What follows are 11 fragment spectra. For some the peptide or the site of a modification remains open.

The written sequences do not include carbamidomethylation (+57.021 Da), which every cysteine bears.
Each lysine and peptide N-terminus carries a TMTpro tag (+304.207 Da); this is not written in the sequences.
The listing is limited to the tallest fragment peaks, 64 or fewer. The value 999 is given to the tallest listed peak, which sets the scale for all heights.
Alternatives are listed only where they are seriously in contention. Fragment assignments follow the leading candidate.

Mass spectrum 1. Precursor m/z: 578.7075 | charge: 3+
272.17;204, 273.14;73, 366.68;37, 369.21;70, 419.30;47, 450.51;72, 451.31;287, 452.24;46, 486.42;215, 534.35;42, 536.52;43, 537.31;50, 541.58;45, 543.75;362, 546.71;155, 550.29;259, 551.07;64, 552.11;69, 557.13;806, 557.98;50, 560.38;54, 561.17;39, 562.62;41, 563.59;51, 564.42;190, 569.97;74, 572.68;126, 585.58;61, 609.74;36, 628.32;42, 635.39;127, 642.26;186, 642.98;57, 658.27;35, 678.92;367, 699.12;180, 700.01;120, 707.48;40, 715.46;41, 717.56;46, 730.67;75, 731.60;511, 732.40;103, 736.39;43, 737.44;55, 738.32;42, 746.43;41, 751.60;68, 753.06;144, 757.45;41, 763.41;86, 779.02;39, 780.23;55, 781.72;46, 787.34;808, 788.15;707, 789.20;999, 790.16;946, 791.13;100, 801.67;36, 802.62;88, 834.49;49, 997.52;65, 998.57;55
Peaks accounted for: 451.31 y1, 564.42 y2, 635.39 y3, 763.41 y4, 834.49 y5, 997.52 y6, 737.44 b1, 486.42 b3^2+, 550.29 b4^2+, 642.26 b6^2+, 572.68 p-18^3+, 452.24 y1 M+1
Candidate: KYAQAIK [0.90]
Precursor mass error: -0.8 ppm
Cleavages seen: 6 of 6
Neutral mass: 1733.101 Da

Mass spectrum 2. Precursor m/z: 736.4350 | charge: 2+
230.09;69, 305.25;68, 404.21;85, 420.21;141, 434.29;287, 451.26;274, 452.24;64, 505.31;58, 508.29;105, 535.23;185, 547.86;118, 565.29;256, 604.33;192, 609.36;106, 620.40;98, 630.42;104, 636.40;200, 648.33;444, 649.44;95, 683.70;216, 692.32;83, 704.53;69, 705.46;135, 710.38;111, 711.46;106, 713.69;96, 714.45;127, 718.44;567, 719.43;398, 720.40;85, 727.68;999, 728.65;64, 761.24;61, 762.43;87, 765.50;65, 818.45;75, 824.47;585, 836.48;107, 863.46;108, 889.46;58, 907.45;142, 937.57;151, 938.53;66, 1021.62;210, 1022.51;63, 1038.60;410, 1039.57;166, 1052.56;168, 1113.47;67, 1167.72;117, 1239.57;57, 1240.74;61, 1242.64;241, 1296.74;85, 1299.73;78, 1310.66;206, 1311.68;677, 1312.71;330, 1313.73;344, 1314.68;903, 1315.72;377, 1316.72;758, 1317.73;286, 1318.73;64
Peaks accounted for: 451.26 y1, 565.29 y2, 636.40 y3, 824.47 y5, 937.57 y6, 1038.60 y7, 434.29 b1, 535.23 b2, 648.33 b3, 836.48 b5, 907.45 b6, 630.42 b3-18, 818.45 b5-18, 889.46 b6-18, 620.40 a3, 1021.62 b7 or y7-17, 727.68 p-18^2+, 452.24 y1 M+1, 649.44 b3 M+1, 938.53 y6 M+1, 1039.57 y7 M+1
Candidate: ETISTANK [0.99]
Precursor mass error: +1.0 ppm
Cleavages seen: 6 of 7
Neutral mass: 1470.855 Da

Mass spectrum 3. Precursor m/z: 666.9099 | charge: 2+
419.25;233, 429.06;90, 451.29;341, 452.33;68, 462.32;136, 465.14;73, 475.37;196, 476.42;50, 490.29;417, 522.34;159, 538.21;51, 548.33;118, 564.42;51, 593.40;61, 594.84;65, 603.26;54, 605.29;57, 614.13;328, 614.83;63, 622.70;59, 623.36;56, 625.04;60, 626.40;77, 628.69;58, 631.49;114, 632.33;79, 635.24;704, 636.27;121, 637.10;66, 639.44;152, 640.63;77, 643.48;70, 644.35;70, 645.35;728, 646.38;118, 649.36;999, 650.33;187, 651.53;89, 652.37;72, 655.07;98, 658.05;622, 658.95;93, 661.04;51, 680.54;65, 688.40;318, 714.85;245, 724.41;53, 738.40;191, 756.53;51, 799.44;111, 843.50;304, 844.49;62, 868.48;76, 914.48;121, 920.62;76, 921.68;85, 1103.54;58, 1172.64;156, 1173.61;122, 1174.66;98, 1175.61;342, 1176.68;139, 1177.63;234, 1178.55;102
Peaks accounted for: 451.29 y1, 548.33 y2, 645.35 y3, 843.50 y5, 914.48 y6, 419.25 b1, 490.29 b2, 688.40 b4, 462.32 a2, 658.05 p-18^2+, 452.33 y1 M+1, 646.38 y3 M+1, 844.49 y5 M+1
Candidate: NAPTPPK [0.95]
Precursor mass error: -0.4 ppm
Cleavages seen: 5 of 6
Neutral mass: 1331.805 Da

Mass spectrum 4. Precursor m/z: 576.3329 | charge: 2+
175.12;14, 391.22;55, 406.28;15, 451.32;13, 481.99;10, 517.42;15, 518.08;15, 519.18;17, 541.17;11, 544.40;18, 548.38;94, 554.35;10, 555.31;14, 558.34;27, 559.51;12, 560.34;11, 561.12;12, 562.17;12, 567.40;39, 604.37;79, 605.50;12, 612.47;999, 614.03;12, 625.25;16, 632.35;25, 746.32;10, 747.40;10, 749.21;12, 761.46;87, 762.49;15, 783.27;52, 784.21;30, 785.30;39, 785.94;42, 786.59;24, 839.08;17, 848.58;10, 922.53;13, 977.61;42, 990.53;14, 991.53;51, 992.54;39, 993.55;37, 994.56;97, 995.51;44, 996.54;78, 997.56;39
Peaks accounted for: 391.22 y3, 632.35 b3, 761.46 b4, 977.61 b6, 604.37 a3, 567.40 p-18^2+, 762.49 b4 M+1
Candidate: TLLESER [0.75] or TILESER [0.15]
The I/L forms fit the peaks equally well.
Neutral mass: 1150.651 Da

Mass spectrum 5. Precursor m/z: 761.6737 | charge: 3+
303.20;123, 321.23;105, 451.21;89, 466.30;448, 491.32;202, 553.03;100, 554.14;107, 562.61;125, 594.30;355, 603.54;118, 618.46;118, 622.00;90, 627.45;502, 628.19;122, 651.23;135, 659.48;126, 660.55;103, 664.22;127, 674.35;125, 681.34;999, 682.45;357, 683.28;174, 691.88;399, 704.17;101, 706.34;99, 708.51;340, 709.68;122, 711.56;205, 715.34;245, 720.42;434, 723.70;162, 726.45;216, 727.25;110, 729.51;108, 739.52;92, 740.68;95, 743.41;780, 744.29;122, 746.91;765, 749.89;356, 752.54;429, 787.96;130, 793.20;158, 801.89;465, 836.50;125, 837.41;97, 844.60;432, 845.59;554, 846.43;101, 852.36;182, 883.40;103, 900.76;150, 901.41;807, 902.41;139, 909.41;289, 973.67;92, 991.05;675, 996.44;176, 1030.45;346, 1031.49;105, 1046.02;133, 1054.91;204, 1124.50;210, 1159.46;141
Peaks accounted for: 303.20 y2, 466.30 y3, 594.30 y4, 681.34 y5, 901.41 y7, 451.21 y7^2+, 1030.45 y8, 1159.46 y9, 491.32 b1, 651.23 b2, 852.36 b4, 996.44 b6, 1124.50 b7, 627.45 b8^2+, 691.88 b9^2+, 720.42 b10^2+, 801.89 b11^2+, 845.59 b12^2+, 991.05 b14^2+, 1054.91 b15^2+, 883.40 y7-18, 618.46 b8-18^2+, 711.56 b10-18^2+, 836.50 b12-18^2+, 1046.02 b15-18^2+, 909.41 b5 or b13^2+, 682.45 y5 M+1, 902.41 y7 M+1, 1031.49 y8 M+1
Candidate: WCNSGSQEEGYSQYQR [0.99]
Precursor mass error: +0.4 ppm
Cleavages seen: 13 of 15
Neutral mass: 2281.999 Da

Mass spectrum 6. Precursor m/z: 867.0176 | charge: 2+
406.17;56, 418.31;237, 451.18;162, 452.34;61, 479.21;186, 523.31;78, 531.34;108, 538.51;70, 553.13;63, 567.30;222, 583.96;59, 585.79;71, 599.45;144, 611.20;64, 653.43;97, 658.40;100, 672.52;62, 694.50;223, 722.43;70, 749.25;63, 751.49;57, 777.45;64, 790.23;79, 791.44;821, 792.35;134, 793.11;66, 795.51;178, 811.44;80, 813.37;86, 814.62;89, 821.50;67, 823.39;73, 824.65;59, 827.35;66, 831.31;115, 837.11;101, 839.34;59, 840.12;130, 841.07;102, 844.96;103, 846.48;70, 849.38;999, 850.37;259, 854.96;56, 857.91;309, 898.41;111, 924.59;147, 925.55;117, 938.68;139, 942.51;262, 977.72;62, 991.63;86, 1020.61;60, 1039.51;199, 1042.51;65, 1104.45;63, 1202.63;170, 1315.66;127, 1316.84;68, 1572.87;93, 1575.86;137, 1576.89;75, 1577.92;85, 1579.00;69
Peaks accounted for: 451.18 y1, 791.44 y4, 938.68 y5, 1039.51 y6, 1202.63 y7, 1315.66 y8, 658.40 y8^2+, 418.31 b1, 531.34 b2, 795.51 b4, 942.51 b5, 777.45 b4-18, 924.59 b5-18, 694.50 b3 or y3, 857.91 p-18^2+, 452.34 y1 M+1, 792.35 y4 M+1, 1316.84 y8 M+1
Candidate: LLYTFPGWK [0.99]
Precursor mass error: -0.2 ppm
Cleavages seen: 6 of 8
Neutral mass: 1732.021 Da

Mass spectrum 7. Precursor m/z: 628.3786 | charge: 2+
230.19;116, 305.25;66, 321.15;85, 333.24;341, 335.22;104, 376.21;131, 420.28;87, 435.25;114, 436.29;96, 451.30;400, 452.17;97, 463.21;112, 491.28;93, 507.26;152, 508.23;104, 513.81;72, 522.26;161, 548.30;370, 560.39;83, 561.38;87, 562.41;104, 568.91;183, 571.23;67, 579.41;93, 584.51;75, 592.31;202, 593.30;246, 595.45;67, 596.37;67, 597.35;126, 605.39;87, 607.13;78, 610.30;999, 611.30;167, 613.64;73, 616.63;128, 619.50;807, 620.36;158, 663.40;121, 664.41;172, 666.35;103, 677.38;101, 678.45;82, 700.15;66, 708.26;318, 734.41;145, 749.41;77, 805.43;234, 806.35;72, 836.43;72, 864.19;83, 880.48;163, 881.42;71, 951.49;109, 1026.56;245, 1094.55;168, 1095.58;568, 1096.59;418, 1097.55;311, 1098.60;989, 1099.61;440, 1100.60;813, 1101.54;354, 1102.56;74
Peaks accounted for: 451.30 y1, 522.26 y2, 593.30 y3, 664.41 y4, 880.48 y6, 376.21 b1, 463.21 b2, 592.31 b3, 663.40 b4, 734.41 b5, 805.43 b6, 435.25 a2, 619.50 p-18^2+, 452.17 y1 M+1, 806.35 b6 M+1, 881.42 y6 M+1
Candidate: ASEAAAK [0.99]
Precursor mass error: -0.2 ppm
Cleavages seen: 6 of 6
Neutral mass: 1254.743 Da

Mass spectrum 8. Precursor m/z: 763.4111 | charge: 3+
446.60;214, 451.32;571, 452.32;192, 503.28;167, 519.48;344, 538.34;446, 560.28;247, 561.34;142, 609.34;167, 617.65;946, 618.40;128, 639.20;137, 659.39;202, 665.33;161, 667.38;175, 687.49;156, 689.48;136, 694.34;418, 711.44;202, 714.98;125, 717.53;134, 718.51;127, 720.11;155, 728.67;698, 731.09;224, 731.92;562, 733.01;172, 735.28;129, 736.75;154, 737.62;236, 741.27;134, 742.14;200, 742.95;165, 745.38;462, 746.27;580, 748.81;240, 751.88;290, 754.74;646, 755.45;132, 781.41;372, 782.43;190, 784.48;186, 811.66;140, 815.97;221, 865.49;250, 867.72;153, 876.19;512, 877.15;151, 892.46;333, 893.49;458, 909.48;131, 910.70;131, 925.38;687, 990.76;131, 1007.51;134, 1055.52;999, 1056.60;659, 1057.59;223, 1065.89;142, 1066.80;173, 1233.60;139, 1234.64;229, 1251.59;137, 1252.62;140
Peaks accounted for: 451.32 y1, 538.34 y2, 667.38 y3, 781.41 y4, 909.48 y5, 519.48 y6^2+, 1233.60 y8, 617.65 y8^2+, 892.46 b5, 1055.52 b6, 1251.59 b8, 754.74 b10^2+, 811.66 b11^2+, 876.19 b12^2+, 745.38 b10-18^2+, 452.32 y1 M+1, 782.43 y4 M+1, 1056.60 b6 M+1
Candidate: QITNMYPVQQNESK [0.99]
Precursor mass error: -0.6 ppm
Cleavages seen: 8 of 13
Neutral mass: 2287.211 Da

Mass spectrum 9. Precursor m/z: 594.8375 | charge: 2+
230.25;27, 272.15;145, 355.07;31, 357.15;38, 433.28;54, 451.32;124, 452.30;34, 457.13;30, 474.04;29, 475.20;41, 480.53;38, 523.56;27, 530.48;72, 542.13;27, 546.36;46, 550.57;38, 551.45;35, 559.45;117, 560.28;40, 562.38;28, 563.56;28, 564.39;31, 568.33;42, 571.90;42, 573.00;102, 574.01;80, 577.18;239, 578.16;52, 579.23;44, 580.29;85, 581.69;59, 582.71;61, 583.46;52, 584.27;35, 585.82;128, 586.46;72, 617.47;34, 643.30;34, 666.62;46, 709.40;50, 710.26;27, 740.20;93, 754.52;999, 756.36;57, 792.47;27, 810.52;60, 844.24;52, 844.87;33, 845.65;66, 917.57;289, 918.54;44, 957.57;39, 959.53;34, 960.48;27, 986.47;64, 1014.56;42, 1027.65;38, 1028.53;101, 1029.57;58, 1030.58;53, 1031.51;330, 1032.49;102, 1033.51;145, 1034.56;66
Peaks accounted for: 643.30 y5, 756.36 y6, 433.28 b1, 546.36 b2, 709.40 b3, 810.52 b4, 957.57 b5, 1014.56 b6, 792.47 b4-18, 585.82 p-18^2+, 710.26 b3 M+1
Candidate: QLYTFGR [0.90]
Precursor mass error: -1.6 ppm
Cleavages seen: 6 of 6
Neutral mass: 1187.660 Da

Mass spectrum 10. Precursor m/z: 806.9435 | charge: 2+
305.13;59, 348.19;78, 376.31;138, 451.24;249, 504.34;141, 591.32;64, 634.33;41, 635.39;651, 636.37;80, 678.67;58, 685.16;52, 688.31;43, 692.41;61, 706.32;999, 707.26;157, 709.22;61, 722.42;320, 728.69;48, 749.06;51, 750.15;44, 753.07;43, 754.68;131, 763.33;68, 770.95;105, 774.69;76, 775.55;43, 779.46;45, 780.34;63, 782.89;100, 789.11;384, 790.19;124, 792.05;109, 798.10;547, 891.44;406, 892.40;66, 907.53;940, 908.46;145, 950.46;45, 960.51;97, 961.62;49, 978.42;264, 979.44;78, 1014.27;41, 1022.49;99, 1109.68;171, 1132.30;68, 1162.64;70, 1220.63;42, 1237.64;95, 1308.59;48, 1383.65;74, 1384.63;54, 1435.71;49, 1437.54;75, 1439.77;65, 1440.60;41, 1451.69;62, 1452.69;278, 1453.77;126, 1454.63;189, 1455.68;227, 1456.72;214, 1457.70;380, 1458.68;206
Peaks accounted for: 451.24 y1, 635.39 y3, 722.42 y4, 907.53 y6, 1022.49 y7, 1109.68 y8, 1237.64 y9, 376.31 b1, 504.34 b2, 591.32 b3, 706.32 b4, 763.33 b5, 891.44 b6, 978.42 b7, 1162.64 b9, 1220.63 y9-17, 688.31 b4-18, 960.51 b7-18, 348.19 a1, 950.46 a7, 798.10 p-18^2+, 636.37 y3 M+1, 707.26 b4 M+1, 892.40 b6 M+1, 908.46 y6 M+1, 961.62 b7-18 M+1, 979.44 b7 M+1
Candidate: AQSDGQSPSK [0.99]
Precursor mass error: +0.7 ppm
Cleavages seen: 8 of 9
Neutral mass: 1611.872 Da

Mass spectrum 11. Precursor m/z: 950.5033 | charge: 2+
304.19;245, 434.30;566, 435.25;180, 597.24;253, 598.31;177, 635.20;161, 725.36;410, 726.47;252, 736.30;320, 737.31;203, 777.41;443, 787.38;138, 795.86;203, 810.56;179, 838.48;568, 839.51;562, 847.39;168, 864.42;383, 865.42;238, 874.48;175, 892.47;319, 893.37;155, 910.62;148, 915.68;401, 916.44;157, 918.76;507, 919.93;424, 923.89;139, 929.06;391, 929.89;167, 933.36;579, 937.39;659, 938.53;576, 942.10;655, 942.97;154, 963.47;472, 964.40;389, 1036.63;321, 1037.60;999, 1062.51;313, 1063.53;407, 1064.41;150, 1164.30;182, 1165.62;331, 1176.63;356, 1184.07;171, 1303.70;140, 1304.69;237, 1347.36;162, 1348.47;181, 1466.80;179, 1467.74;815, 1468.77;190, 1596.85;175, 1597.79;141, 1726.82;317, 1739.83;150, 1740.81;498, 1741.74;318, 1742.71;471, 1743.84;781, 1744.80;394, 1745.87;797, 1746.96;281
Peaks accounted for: 304.19 y2, 635.20 y5, 736.30 y6, 864.42 y7, 963.47 y8, 1062.51 y9, 1303.70 y11, 1466.80 y12, 434.30 b1, 597.24 b2, 725.36 b3, 838.48 b4, 937.39 b5, 1036.63 b6, 1467.74 b10, 1596.85 b11, 847.39 y7-17, 810.56 a4, 435.25 b1 M+1, 726.47 b3 M+1, 865.42 y7 M+1, 1468.77 b10 M+1, 1597.79 b11 M+1
Candidate: EYQLVVQTTTEER [0.99]
Precursor mass error: +0.5 ppm
Cleavages seen: 10 of 12
Neutral mass: 1898.992 Da

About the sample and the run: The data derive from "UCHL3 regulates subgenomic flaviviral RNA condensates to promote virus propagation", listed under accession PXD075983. Taxonomy: Homo sapiens. Sample conditions: strain: HEK293; material: streptavidin pulldown of cell lysate; extract: biotinylated proteins (BASU proximity labelling, streptavidin enrichment); mixed conditions: ZIKV sfRNA-BoxB or control RNA motif, Zika virus or mock infection. Proteolytic enzyme: trypsin. How were the spectra acquired? On Q Exactive HF, using CID. Fragment tolerance: 0.5 m/z.